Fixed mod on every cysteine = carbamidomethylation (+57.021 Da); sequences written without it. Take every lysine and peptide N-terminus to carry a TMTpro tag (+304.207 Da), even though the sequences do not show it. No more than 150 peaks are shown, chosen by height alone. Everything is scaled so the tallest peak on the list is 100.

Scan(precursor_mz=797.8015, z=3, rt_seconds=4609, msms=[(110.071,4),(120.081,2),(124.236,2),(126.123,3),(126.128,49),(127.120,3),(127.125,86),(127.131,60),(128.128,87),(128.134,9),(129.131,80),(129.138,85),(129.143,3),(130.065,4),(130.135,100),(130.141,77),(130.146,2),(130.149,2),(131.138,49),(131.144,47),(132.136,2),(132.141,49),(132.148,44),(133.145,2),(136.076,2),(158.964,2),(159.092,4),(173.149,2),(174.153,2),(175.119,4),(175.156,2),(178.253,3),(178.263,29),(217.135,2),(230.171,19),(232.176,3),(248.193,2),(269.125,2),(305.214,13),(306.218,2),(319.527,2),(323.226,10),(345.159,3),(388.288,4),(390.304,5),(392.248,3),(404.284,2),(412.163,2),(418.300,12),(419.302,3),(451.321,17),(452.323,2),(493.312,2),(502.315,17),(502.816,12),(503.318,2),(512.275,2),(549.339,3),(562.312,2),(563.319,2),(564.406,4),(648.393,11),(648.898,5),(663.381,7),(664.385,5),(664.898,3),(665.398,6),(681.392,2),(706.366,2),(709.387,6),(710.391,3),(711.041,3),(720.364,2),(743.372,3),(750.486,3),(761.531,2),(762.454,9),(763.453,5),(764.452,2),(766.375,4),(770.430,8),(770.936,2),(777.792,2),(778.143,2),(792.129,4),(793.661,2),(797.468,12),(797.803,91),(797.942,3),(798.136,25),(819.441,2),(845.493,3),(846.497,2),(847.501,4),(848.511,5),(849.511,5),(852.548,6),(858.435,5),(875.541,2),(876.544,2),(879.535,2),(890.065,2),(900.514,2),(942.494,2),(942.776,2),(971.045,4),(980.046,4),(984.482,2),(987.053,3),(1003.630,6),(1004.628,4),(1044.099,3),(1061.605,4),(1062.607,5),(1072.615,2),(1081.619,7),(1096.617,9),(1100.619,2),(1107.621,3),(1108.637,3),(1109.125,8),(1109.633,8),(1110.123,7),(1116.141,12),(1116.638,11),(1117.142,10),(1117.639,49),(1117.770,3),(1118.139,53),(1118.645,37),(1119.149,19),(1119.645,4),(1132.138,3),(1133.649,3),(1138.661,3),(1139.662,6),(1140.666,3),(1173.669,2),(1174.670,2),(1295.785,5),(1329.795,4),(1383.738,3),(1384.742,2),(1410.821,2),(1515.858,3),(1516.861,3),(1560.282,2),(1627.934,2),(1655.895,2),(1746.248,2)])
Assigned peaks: 451.321: y1 +K; 564.406: y2 +L; 750.486: y3 +W; 879.535: y4 +E; 1295.785: y7 +LFR; 648.393: y7^2; 1410.821: y8 +D; 770.430: y9^2 +E; 852.548: b2 +KD; 1096.617: b4 +ED; 971.045: b10^2; 792.129: precursor-17^3; 797.803: precursor^3; 120.081: immonium F; 159.092: immonium W; 305.214: intact tag; 126.123: tag reporter; 126.128: tag reporter; 127.120: tag reporter; 127.125: tag reporter; 127.131: tag reporter; 128.128: tag reporter; 128.134: tag reporter; 129.131: tag reporter; 129.138: tag reporter; 129.143: tag reporter; 130.135: tag reporter; 130.141: tag reporter; 130.146: tag reporter; 131.138: tag reporter; 131.144: tag reporter; 132.136: tag reporter; 132.141: tag reporter; 132.148: tag reporter; 133.145: tag reporter; 306.218: intact tag M+1; 452.323: y1 M+1; 648.898: y7^2 M+1; 770.936: y9^2 M+1; 798.136: precursor^3 M+1
Candidates:
1) KDEDLFREWLK 0.99
Elemental formula: C92[13C]21H178N20[15N]6O29 | Calculated mass: 2390.3780 Da | Mass error: +2.0 ppm | From protein: Barrier-to-autointegration factor (Banf1, O54962) | Taxon: Mus musculus | Measured neutral mass: 2390.383 Da | Residues whose order the peaks leave open: K1-D2, L5-R7
Further peaks fit a co-eluting peptide: IMNVIGEPIDERGPIK (3+, m/z 797.13): 549.339: b2; 663.381: b3; 762.454: b4; 875.541: b5; 1003.630: y6; 1061.605: b7; 1627.934: y12

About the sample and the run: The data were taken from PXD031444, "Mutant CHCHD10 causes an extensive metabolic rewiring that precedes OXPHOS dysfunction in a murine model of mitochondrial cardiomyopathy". The sample under study is from Mus musculus. Experimental condition: material: heart. The protein sample was treated with trypsin for digestion. MS instrument: Orbitrap Fusion Lumos | fragmentation: HCD.